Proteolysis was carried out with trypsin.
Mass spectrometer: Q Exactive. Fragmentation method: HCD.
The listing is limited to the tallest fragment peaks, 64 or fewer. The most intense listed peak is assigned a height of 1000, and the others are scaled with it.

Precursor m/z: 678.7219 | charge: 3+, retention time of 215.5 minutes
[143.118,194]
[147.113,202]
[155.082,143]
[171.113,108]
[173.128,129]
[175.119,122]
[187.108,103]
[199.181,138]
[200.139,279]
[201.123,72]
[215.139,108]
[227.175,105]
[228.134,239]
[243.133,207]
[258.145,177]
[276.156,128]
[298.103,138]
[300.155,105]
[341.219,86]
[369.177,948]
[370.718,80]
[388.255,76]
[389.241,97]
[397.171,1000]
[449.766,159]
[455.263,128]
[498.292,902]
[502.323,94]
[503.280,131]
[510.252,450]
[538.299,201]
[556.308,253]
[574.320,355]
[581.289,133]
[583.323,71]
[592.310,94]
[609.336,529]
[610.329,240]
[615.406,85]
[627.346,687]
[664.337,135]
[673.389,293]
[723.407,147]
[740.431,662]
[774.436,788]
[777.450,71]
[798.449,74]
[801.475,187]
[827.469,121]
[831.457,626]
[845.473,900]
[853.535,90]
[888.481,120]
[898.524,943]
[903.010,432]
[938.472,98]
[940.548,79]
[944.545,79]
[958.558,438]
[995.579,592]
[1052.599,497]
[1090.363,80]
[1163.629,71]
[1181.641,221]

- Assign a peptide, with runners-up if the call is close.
    (cam)-IGLNTALLEGPPGELLIEK: fairly high, 85%

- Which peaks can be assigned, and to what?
  143.12	a1
147.11	y1
155.08	int. GP
171.11	b1
199.18	int. LL-CO
200.14	a2
215.14	int. LE-CO
227.18	int. LL
228.13	b2
243.13	int. LE
258.15	y2-H2O
276.16	y2
300.16	int. LEG
341.22	b3
389.24	y3
449.77	y8²⁺
455.26	b4
498.29	y9²⁺
502.32	y4
538.30	b5-H2O
556.31	b5
609.34	b6-H2O
615.41	y5
627.35	b6
723.41	b7-NH3
740.43	b7
801.48	y7
898.52	y8
995.58	y9
1052.60	y10
1163.63	y11-H2O
1181.64	y11

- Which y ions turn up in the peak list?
  y1, y2, y3, y4, y5, y7, y8, y9, y10 and y11.

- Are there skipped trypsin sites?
  No missed sites.